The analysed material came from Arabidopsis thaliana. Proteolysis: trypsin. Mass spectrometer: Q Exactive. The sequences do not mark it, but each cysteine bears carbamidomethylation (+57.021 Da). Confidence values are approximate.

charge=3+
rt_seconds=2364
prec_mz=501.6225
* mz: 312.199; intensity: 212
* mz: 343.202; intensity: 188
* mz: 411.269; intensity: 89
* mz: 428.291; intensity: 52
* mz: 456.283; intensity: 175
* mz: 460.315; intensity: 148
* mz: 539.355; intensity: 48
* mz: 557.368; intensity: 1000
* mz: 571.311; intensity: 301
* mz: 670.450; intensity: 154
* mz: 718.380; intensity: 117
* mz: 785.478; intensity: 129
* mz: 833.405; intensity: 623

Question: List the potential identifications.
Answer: DKVIDFDLPITVK 99%

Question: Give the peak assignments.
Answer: b3 = 343.202, a4 = 428.291, b4 = 456.283, y4 = 460.315, y5-H2O = 539.355, y5 = 557.368, b5 = 571.311, y6 = 670.450, b6 = 718.380, y7 = 785.478, b7 = 833.405

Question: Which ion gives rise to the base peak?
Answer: Peak m/z 557.368 -> y5: the last 5 residues (PITVK), charge 1+.

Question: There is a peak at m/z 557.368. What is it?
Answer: The identity of the m/z 557.368 peak is y5: the last 5 residues (PITVK), charge 1+.